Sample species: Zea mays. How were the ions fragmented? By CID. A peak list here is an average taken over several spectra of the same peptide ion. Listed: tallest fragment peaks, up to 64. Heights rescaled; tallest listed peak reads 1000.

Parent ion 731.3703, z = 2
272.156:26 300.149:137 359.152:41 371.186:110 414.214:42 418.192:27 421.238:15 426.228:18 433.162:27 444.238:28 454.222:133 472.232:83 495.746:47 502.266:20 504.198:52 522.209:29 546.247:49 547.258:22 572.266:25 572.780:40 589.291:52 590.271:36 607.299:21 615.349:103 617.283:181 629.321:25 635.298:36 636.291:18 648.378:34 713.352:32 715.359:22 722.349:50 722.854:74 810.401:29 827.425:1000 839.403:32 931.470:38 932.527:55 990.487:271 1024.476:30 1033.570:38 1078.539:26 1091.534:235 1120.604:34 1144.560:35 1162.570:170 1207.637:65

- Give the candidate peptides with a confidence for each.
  {"DAIATYPDLNNVR": "99%"}

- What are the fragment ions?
  a3 = 272.156, b3 = 300.149, b4 = 371.186, y7^2+ = 414.214, a5 = 444.238, b5-18 = 454.222, b5 = 472.232, y8^2+ = 495.746, y4 = 502.266, y10-18^2+ = 572.780, a6 = 607.299, y5 = 615.349, b6-18 = 617.283, y11-18^2+ = 629.321, b6 = 635.298, b6 isotope = 636.291, y6-17 = 713.352, precursor-18^2+ = 722.349, precursor-17^2+ = 722.854, y7-17 = 810.401, y7 = 827.425, y8 = 990.487, y9 = 1091.534, y10-18 = 1144.560, y10 = 1162.570

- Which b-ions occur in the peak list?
  b3, b4, b5 and b6.